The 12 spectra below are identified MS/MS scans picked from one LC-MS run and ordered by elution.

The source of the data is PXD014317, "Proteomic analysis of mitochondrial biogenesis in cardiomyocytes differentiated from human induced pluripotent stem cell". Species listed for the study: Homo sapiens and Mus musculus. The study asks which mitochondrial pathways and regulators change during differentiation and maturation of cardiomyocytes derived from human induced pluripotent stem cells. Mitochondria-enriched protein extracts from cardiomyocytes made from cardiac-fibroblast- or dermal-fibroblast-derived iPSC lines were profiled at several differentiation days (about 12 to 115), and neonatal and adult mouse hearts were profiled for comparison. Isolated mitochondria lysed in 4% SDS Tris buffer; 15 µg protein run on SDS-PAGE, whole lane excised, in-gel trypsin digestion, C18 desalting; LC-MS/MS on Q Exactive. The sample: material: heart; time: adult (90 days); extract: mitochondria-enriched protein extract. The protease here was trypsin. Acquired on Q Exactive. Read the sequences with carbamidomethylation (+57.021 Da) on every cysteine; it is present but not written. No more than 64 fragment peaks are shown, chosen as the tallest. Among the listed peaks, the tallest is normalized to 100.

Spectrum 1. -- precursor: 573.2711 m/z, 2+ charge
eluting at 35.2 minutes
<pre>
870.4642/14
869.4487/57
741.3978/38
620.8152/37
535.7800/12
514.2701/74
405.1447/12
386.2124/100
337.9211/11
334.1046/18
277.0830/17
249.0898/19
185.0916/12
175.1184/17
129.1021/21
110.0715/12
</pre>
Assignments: y1 +R = 175.12 | y3 +PN = 386.21 | y4 +Q = 514.27 | y6 +NI = 741.40 | y8 +GA = 869.45 | b2 +M(+15.99)E = 277.08 | b3 +G = 334.10 | b4 +A = 405.14 | a2 = 249.09
Candidate: M(+15.99)EGANIQPNR
Estimated probability: 0.99

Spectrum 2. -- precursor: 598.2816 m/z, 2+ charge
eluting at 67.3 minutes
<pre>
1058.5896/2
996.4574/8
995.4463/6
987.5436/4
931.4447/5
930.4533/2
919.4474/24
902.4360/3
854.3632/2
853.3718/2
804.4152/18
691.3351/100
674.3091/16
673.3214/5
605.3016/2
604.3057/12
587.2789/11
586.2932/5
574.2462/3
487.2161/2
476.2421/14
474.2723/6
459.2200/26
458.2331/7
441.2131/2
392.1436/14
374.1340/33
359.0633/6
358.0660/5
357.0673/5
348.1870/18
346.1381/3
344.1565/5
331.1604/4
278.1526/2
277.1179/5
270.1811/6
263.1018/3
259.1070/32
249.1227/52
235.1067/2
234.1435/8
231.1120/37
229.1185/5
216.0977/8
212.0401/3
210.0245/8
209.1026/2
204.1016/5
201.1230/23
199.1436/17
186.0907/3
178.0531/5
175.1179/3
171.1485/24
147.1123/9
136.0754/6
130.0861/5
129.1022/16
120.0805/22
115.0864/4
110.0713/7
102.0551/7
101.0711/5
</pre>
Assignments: y1 +K = 147.11 | y2 +S = 234.14 | y3 +N = 348.19 | y4 +Q = 476.24 | y5 +Q = 604.31 | y6 +S = 691.34 | y7 +I = 804.42 | y8 +D = 919.45 | b2 +EF = 277.12 | b3 +D = 392.14 | y1-H2O = 129.10 | y1-NH3 = 130.09 | y3-NH3 = 331.16 | y4-H2O = 458.23 | y4-NH3 = 459.22 | y5-H2O = 586.29 | y5-NH3 = 587.28 | y6-H2O = 673.32 | y6-NH3 = 674.31 | b2-H2O = 259.11 | b3-H2O = 374.13 | b4-H2O = 487.22 | b5-H2O = 574.25 | a1 = 102.06 | a2 = 249.12 | IS internal = 201.12 | SQ internal = 216.10 | DI internal = 229.12 | FD-CO internal = 235.11 | FD internal = 263.10 | SQQ internal = 344.16 | immonium Q = 101.07 | immonium F = 120.08
Candidate: EFDISQQNSK
Estimated probability: 0.99

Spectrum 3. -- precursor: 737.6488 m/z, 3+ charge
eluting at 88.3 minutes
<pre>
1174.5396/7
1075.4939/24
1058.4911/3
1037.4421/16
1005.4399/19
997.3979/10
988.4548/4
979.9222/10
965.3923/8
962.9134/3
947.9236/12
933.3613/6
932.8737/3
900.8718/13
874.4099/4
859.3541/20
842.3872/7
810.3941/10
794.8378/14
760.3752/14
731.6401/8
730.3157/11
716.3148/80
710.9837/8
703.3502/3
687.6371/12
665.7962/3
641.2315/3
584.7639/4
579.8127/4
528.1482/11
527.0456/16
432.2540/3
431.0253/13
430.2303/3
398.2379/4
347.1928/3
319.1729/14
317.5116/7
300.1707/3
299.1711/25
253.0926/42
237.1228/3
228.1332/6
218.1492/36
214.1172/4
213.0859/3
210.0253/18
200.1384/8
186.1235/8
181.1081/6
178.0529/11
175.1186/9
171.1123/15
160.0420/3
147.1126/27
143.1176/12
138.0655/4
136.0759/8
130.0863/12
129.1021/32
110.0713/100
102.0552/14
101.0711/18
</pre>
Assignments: y1 +K = 147.11 | y2 +A = 218.15 | y3 +E = 347.19 | y13²⁺ = 842.39 | y15²⁺ +CD = 979.92 | y16²⁺ +D = 1037.44 | b2 +HD = 253.09 | b4 +CD = 528.15 | b5 +L = 641.23 | b10²⁺ = 665.80 | b11²⁺ +E = 730.32 | b12²⁺ +E = 794.84 | b13²⁺ +E = 859.35 | b14²⁺ +M(+15.99) = 932.87 | b15²⁺ +E = 997.40 | y1-H2O = 129.10 | y1-NH3 = 130.09 | y2-H2O = 200.14 | y4-CH4SO = 430.23 | y13-CH4SO²⁺ = 810.39 | y15-CH4SO²⁺ = 947.92 | y16-CH4SO²⁺ = 1005.44 | parent-CH4SO³⁺ = 716.31 | parent-H2O³⁺ = 731.64 | immonium Q = 101.07 | immonium E = 102.06 | immonium H = 110.07 | immonium Y = 136.08
Candidate: HDCDLLREQYEEEM(+15.99)EAK
Estimated probability: 0.99

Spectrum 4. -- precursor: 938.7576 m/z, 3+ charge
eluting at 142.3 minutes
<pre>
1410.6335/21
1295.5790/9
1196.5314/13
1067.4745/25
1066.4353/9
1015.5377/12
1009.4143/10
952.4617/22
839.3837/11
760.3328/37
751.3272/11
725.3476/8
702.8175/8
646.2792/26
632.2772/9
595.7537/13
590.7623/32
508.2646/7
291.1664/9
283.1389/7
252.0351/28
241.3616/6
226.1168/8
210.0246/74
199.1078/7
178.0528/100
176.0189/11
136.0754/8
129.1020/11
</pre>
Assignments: y3 +GSK = 291.17 | y7 = 725.35 | y8 +N = 839.38 | y9 +L = 952.46 | y10 +D = 1067.47 | y11 +E = 1196.53 | y12 +V = 1295.58 | y13 +D = 1410.63 | b2 +TP = 199.11 | b8 = 751.33 | b10 +EE = 1009.41 | b11 +G = 1066.44 | b13²⁺ +PQ = 646.28 | b14²⁺ +L = 702.82 | b15²⁺ +D = 760.33 | y1-H2O = 129.10 | PGA internal = 226.12 | GPQ internal = 283.14
Candidate: TPGATGHEEEGPQLDVEDLNTGFEGSK
Estimated probability: 0.90

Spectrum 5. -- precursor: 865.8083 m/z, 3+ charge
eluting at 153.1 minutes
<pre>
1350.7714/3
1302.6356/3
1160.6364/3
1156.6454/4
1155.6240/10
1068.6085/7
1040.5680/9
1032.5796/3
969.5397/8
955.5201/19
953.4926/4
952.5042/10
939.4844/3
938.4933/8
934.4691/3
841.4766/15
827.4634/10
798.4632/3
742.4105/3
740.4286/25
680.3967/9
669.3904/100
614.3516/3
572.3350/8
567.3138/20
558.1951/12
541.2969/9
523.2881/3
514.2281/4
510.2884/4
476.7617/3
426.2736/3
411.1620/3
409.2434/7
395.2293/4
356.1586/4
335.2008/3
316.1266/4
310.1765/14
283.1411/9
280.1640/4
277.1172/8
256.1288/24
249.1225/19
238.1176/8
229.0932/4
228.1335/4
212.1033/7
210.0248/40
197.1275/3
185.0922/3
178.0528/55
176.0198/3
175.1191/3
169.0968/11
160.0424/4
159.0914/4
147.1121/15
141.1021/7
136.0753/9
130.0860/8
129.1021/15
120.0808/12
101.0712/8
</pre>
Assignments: y1 +K = 147.11 | y5 = 572.34 | y6 +P = 669.39 | y6²⁺ = 335.20 | y7 +A = 740.43 | y8 +T = 841.48 | y9 +Q = 969.54 | y10 +A = 1040.57 | y20²⁺ = 1032.58 | b2 +EF = 277.12 | y1-H2O = 129.10 | y1-NH3 = 130.09 | y9-NH3 = 952.50 | y9-NH3²⁺ = 476.76 | b3-H2O = 356.16 | b5-H2O = 514.23 | b9-H2O = 939.48 | a2 = 249.12 | PAS-H2O internal = 238.12 | PAS internal = 256.13 | PPSL internal = 395.23 | PPSLQ internal = 523.29 | immonium Q = 101.07 | immonium F = 120.08
Candidate: EFPASPSIKPVTTSLAQTAPPSLQK
Estimated probability: 0.90
Probably co-isolated: EAGGNM(+15.99)SIQFLGTVYK/2 at m/z 865.92, with y2 = 310.18 | y3 = 409.24 | y4 = 510.29 | y5 = 567.31 | y6 = 680.40 | y7 = 827.46 | y8 = 955.52 | y9 = 1068.61

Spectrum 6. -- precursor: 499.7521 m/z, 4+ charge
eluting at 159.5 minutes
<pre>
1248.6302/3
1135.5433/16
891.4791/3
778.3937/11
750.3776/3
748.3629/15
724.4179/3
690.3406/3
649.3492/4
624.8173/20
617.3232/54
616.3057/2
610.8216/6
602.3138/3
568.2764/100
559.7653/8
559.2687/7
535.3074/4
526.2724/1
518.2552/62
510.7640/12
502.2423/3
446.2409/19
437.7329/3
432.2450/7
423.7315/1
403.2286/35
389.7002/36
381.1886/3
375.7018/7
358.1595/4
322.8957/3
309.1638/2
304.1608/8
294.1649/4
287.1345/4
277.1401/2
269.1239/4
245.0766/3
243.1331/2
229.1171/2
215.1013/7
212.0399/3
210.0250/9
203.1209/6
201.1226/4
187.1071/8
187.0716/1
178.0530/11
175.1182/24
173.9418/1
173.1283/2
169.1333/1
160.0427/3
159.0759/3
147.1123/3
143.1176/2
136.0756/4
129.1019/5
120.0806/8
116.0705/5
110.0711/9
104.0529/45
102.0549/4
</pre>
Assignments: y1 +R = 175.12 | y2 +E = 304.16 | y3 +V = 403.23 | y4 +D = 518.26 | y5 +V = 617.32 | y5²⁺ = 309.16 | y6 +M = 748.36 | b2 +HR = 294.16 | b4 +LQ = 535.31 | b5 +N = 649.35 | b6 +E = 778.39 | b6²⁺ = 389.70 | b7 +I = 891.48 | b7²⁺ = 446.24 | b8²⁺ +E = 510.76 | b9 +D = 1135.54 | b9²⁺ = 568.28 | b10 +L = 1248.63 | b10²⁺ = 624.82 | b11²⁺ +M = 690.34 | y2-NH3 = 287.13 | b2-NH3 = 277.14 | b6-NH3²⁺ = 381.19 | b7-NH3²⁺ = 437.73 | b9-H2O²⁺ = 559.27 | b9-NH3²⁺ = 559.77 | b10-NH3²⁺ = 616.31 | VD-CO internal = 187.11 | DL-CO internal = 201.12 | VD internal = 215.10 | DL internal = 229.12 | EI internal = 243.13 | ED internal = 245.08 | IED internal = 358.16 | immonium E = 102.05 | immonium M = 104.05 | immonium H = 110.07
Candidate: HRLQNEIEDLMVDVER
Estimated probability: 0.99

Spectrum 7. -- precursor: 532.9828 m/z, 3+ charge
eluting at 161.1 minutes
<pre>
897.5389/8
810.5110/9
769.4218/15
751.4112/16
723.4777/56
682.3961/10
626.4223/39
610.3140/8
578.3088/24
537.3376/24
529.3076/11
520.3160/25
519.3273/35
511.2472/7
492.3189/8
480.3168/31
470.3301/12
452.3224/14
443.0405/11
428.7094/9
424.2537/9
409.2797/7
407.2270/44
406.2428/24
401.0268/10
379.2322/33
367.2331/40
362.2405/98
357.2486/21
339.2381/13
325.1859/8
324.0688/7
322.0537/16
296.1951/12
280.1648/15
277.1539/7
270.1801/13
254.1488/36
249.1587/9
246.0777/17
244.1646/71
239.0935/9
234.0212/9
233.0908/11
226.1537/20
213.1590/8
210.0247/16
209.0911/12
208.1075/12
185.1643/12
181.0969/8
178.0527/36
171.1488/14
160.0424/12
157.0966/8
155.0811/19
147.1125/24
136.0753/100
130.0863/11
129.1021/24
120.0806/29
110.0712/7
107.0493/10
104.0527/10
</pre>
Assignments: y1 +K = 147.11 | y2 +P = 244.16 | y3 +L = 357.25 | y4 +I = 470.33 | y6 +GV = 626.42 | y7 +P = 723.48 | y7²⁺ = 362.24 | y8 +S = 810.51 | y9 +S = 897.54 | b3 +QPV = 325.19 | b4 +V = 424.25 | b5 +I = 537.34 | y1-H2O = 129.10 | y1-NH3 = 130.09 | y2-H2O = 226.15 | y3-H2O = 339.24 | y4-H2O = 452.32 | b2-H2O = 208.11 | b2-NH3 = 209.09 | b4-H2O = 406.24 | b4-NH3 = 407.23 | b5-H2O = 519.33 | b5-NH3 = 520.32 | b6-H2O = 682.40 | b7-H2O = 769.42 | PG internal = 155.08 | GV internal = 157.10 | VI-CO internal = 185.16 | VI internal = 213.16 | IY-CO internal = 249.16 | PGV internal = 254.15 | GVI internal = 270.18 | IY internal = 277.15 | PVV internal = 296.20 | PGVI internal = 367.23 | PVVI internal = 409.28 | PGVIL internal = 480.32 | immonium Y = 136.08
Candidate: QPVVIYSSPGVILPK
Estimated probability: 0.99

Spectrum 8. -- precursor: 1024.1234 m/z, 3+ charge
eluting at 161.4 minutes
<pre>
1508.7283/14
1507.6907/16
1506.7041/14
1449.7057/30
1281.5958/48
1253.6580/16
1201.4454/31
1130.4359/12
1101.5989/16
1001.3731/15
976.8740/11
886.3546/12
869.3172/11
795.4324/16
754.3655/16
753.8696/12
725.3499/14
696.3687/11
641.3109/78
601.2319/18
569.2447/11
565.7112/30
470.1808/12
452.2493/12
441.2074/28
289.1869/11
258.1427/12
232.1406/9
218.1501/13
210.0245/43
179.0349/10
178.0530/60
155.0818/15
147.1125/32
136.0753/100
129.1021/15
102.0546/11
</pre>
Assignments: y1 +K = 147.11 | y6 = 754.37 | y11 = 1281.60 | y11²⁺ = 641.31 | y13 +PA = 1449.71 | y13²⁺ = 725.35 | y14 +G = 1506.70 | y14²⁺ = 753.87 | b4 = 470.18 | b5 +V = 569.24 | b8 +DMA = 886.35 | b9 +D = 1001.37 | b10 +E = 1130.44 | b10²⁺ = 565.71 | b11 +A = 1201.45 | b11²⁺ = 601.23 | y1-H2O = 129.10 | y2-H2O = 258.14 | b8-NH3 = 869.32 | GP internal = 155.08 | PSQQ internal = 441.21 | immonium E = 102.05 | immonium Y = 136.08
Candidate: NSMHVDMADEAYSIGPAPSQQSYLAMEK
Estimated probability: 0.90
Probably co-isolated: KGFSYLVTATTTVGVAYAAK/2 at m/z 1024.55, with y2 = 218.15 | y3 = 289.19 | y4 = 452.25 | b6 = 696.37 | b7 = 795.43 | y13 = 1253.66

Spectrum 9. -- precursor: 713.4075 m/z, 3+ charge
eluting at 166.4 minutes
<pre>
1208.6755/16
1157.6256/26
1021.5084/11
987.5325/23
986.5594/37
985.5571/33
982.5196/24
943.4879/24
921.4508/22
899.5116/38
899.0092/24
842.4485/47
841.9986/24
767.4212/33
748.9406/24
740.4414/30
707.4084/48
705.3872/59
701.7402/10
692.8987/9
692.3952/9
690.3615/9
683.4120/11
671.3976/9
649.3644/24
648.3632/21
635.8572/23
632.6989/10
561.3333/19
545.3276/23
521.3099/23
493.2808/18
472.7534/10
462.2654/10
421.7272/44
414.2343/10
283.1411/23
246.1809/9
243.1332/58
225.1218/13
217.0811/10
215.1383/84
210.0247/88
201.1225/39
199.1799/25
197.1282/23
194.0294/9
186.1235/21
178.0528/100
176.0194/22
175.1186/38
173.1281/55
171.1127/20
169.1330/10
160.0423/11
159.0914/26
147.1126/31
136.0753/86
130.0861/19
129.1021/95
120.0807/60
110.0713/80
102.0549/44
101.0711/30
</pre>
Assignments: y1 +R = 175.12 | y4 +VST = 462.27 | y5 +V = 561.33 | y6 +S = 648.36 | y7 +G = 705.39 | y8 +H = 842.45 | y8²⁺ = 421.73 | y9 +T = 943.49 | y11 +TL = 1157.63 | y12²⁺ +L = 635.86 | y13²⁺ +I = 692.40 | y14²⁺ +L = 748.94 | y17²⁺ +DGK = 899.01 | y18³⁺ +V = 632.70 | b2 +EL = 243.13 | b2-H2O = 225.12 | a1 = 102.05 | a2 = 215.14 | parent-H2O³⁺ = 707.41 | DGKL internal = 414.23 | immonium H = 110.07 | y13²⁺ iso1 = 692.90 | y17²⁺ iso1 = 899.51
Candidate: ELVDGKLILTLTHGSVVSTR
Estimated probability: 0.99

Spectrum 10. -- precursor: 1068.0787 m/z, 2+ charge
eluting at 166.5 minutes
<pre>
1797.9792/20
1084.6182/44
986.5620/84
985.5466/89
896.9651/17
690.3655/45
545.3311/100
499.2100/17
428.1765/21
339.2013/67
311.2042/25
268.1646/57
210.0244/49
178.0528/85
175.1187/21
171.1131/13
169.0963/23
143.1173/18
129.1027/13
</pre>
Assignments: y5 = 545.33 | y9 = 985.55 | y10 +V = 1084.62 | b2 +AP = 169.10 | b3 +V = 268.16 | b4 +A = 339.20 | y1-H2O = 129.10 | a4 = 311.20 | VA-CO internal = 143.12 | VA internal = 171.11 | PSNE internal = 428.18 | PSNEA internal = 499.21
Candidate: APVAPSNEATIVPTEIPTSLK
Estimated probability: 0.90

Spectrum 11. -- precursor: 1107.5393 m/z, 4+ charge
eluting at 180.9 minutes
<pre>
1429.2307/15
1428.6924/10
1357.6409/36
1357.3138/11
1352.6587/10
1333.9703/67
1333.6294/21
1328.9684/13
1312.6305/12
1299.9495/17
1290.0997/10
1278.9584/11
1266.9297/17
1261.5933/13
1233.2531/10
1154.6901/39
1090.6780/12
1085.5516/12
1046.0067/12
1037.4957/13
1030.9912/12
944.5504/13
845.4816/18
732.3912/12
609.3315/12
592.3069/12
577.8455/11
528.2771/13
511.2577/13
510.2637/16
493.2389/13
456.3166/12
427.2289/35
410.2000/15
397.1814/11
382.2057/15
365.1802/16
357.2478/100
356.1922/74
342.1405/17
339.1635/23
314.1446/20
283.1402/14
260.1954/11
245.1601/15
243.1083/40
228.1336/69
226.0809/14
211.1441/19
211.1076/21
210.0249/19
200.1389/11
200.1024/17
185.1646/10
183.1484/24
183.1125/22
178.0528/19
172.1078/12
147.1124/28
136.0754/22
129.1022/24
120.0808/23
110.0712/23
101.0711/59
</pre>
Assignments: y1 +K = 147.11 | y2 +L = 260.20 | y3 +P = 357.25 | y4 +V = 456.32 | y6 +EM(+15.99) = 732.39 | y7 +L = 845.48 | y8 +V = 944.55 | y10 +PI = 1154.69 | y10²⁺ = 577.85 | y18²⁺ = 1046.01 | b2 +LN = 228.13 | b3 +Q = 356.19 | b4 +A = 427.23 | b5 +T = 528.28 | b10 = 1085.55 | b36³⁺ = 1357.64 | y1-H2O = 129.10 | y10-CH4SO = 1090.68 | y18-NH3²⁺ = 1037.50 | b2-NH3 = 211.11 | b3-NH3 = 339.16 | b4-NH3 = 410.20 | b5-H2O = 510.26 | b5-NH3 = 511.26 | b6-H2O = 609.33 | a2 = 200.14 | QA-CO internal = 172.11 | PI-CO internal = 183.15 | QA internal = 200.10 | PI internal = 211.14 | NQ internal = 243.11 | NQA internal = 314.14 | immonium Q = 101.07 | immonium H = 110.07 | immonium F = 120.08 | immonium Y = 136.08
Candidate: LNQATVTSNRPGLFYGQCSEICGSNHSFM(+15.99)PIVLEM(+15.99)VPLK
Estimated probability: 0.90

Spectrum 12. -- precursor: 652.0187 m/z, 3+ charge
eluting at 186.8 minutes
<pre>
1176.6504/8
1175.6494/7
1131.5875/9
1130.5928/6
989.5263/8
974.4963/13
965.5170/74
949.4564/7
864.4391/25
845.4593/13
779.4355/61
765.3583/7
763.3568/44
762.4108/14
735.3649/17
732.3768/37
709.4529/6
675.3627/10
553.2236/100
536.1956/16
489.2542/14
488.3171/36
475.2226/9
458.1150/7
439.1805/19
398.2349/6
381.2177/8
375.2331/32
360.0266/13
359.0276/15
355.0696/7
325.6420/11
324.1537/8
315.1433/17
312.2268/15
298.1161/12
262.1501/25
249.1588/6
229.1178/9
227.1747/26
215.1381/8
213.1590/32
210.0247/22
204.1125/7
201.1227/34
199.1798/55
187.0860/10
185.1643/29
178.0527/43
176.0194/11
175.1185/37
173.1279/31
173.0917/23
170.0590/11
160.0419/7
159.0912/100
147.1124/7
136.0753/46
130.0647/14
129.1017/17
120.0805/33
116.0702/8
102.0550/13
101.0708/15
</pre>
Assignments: y1 +R = 175.12 | y2 +S = 262.15 | y3 +L = 375.23 | y4 +L = 488.32 | y6 +QY = 779.44 | y7 +W = 965.52 | y9 +PL = 1175.65 | y14²⁺ = 864.44 | b2 +LL = 227.17 | b9 = 989.53 | y6-NH3 = 762.41 | y6-H2O²⁺ = 381.22 | a2 = 199.18 | PPE internal = 324.15 | PPED internal = 439.18 | PPEDN internal = 553.22 | immonium Q = 101.07 | immonium E = 102.06 | immonium Y = 136.08 | immonium W = 159.09 | y9 iso1 = 1176.65
Candidate: LLPPEDNPLWQYLLSR
Estimated probability: 0.99